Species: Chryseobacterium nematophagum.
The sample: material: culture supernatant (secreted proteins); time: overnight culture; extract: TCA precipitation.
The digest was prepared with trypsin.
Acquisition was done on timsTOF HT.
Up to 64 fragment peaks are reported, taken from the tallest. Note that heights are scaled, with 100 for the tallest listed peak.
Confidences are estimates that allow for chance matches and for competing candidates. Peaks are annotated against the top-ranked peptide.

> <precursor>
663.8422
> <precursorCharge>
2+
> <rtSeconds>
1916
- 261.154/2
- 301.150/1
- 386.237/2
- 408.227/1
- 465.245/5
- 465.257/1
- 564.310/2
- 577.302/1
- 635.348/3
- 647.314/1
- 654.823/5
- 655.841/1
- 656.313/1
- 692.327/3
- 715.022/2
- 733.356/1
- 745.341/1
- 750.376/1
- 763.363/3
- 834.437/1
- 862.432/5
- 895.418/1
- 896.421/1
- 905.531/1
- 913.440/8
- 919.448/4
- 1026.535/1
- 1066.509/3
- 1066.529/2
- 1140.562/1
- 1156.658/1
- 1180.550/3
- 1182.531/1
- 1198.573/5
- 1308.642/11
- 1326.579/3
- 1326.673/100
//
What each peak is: 261.154 [y2], 301.150 [b3], 408.227 [y3], 465.245 [y4], 564.310 [y5], 577.302 [b5], 635.348 [y6], 654.823 [p-H2O(2+)], 692.327 [b6], 733.356 [y7-NH3], 745.341 [b7-H2O], 750.376 [y7], 763.363 [b7], 834.437 [a8], 862.432 [b8], 895.418 [y8-H2O], 896.421 [y8-NH3], 913.440 [y8], 919.448 [b9], 1026.535 [y9], 1066.529 [b10], 1180.550 [b11], 1198.573 [y11], 1326.673 [p]
Top hit: KGDIYDAVGFNK (confidence 0.99)
Modified residues: none
Theoretical neutral mass: 1325.6616 Da
Cleavages seen: 10 of 11
Species: Chryseobacterium nematophagum
Observed mass: 1325.670 Da